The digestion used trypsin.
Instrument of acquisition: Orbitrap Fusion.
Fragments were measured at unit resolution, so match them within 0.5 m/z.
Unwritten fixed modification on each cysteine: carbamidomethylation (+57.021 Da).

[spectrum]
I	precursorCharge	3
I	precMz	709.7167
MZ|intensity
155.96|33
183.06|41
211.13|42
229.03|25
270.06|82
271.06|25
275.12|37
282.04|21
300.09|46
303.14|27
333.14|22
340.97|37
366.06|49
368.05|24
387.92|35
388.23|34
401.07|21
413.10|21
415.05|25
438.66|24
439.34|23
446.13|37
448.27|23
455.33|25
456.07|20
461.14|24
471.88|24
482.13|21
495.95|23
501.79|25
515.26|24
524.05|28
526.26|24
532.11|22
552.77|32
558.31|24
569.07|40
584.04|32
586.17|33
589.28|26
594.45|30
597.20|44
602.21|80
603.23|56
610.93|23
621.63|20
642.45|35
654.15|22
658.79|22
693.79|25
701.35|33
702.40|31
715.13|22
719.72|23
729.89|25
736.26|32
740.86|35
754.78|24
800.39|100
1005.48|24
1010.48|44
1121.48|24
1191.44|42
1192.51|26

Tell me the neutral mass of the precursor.
It comes to 2126.128 Da, via (m/z − 1.00728) × 3.

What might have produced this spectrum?
(ac)-INANFLADTDPLVAEIIQK
Probability: 99%

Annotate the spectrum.
- 155.96: b1
- 270.06: b2
- 275.12: y2
- 340.97: b3
- 388.23: y3
- 501.79: b9^2+
- 602.21: b5
- 701.35: y6
- 800.39: y7
- 1010.48: y9

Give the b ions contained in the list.
b1, b2, b3, b5 and b9.